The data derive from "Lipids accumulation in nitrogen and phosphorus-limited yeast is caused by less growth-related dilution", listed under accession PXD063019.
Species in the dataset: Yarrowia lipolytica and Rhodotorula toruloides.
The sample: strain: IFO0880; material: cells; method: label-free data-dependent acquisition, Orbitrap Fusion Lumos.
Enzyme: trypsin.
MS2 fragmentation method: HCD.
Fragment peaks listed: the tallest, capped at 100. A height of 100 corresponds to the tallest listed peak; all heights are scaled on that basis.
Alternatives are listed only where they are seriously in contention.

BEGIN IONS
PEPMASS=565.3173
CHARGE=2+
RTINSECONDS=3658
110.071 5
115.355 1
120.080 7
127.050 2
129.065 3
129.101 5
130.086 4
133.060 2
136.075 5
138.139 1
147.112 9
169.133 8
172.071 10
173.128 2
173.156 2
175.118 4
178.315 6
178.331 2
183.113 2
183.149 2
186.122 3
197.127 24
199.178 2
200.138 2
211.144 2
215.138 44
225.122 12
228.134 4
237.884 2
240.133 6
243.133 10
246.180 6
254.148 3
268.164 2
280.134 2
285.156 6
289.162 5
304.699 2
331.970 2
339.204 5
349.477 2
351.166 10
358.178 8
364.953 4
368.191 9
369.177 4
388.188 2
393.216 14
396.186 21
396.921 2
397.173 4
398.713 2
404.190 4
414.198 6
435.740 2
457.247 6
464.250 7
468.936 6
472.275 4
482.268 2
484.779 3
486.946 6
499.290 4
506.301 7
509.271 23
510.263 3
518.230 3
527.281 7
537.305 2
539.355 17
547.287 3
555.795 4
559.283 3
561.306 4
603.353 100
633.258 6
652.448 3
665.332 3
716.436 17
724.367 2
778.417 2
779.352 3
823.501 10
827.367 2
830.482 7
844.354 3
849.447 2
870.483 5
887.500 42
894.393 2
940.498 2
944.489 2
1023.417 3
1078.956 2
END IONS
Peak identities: y1 +K = 147.112 | y2 +V = 246.180 | y3 +M(ox) = 393.216 | y4 +I = 506.301 | y5 +P = 603.353 | y6 +L = 716.436 | y7 +N = 830.482 | y8 +G = 887.500 | b2 +EL = 243.133 | b4 +GN = 414.198 | b5 +L = 527.281 | y1-H2O = 129.101 | y1-NH3 = 130.086 | y5-CH4SO = 539.355 | y8-CH4SO = 823.501 | y8-NH3^2 = 435.740 | b2-H2O = 225.122 | b4-H2O = 396.186 | b4-NH3 = 397.173 | b5-H2O = 509.271 | a2 = 215.138 | a5 = 499.290 | int GN = 172.071 | int LP-CO = 183.149 | int NL-CO = 200.138 | int LP = 211.144 | int NL = 228.134 | int LGN = 285.156 | int PIM(ox) = 358.178 | int PIM(ox)V = 457.247
Candidate: ELGNLPIM(ox)VK
How sure: 0.99
Chemical formula: C50H88N12O15S
Calculated mass: 1128.6213 Da
Precursor mass error: -1.1 ppm
Backbone bonds with an ion: 8 of 9
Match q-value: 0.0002
Neutral mass: 1128.620 Da
Stretches of unproven order: E1-L2